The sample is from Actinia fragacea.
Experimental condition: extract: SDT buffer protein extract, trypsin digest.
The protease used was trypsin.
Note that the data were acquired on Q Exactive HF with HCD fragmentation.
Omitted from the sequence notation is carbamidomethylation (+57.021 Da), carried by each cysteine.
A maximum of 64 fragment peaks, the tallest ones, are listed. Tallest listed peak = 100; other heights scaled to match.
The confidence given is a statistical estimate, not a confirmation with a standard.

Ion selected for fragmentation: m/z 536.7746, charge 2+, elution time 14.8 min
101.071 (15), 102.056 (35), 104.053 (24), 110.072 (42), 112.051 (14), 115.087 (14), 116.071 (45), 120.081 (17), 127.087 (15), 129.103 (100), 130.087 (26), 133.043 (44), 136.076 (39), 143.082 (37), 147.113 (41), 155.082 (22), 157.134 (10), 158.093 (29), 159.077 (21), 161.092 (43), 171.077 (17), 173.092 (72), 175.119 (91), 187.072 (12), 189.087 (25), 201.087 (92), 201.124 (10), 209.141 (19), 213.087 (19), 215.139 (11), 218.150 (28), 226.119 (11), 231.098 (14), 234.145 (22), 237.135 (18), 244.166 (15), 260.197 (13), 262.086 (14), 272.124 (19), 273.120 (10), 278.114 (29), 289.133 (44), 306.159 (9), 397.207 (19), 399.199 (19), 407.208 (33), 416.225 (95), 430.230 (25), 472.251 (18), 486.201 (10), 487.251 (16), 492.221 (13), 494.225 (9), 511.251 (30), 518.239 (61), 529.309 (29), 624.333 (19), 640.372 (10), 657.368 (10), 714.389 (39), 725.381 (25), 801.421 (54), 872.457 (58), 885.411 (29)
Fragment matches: 175.119 = y1+ +R; 416.225 = y4+ +PGS; 529.309 = y5+ +I; 657.368 = y6+ +Q; 714.389 = y7+ +G; 801.421 = y8+ +S; 872.457 = y9+ +A; 201.087 = b2+ +AE; 272.124 = b3+ +A; 158.093 = y1-NH3+; 399.199 = y4-NH3+; 173.092 = a2+; 273.120 = int. SGQ; 101.071 = imm Q; 102.056 = imm E
Potential peptides:
1. AEASGQIPGSR (prob. 0.99)
Molecular formula: C43H73N15O17; Calculated monoisotopic mass: 1071.5309 Da; Mass error: +3.5 ppm; Explained intensity: 36%; Bonds covered: 7 of 10; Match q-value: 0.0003; Protein: Plasminogen-like (LOC116303098, A0A6P8ING9); Stretches of unproven order: A1-E2, P8-S10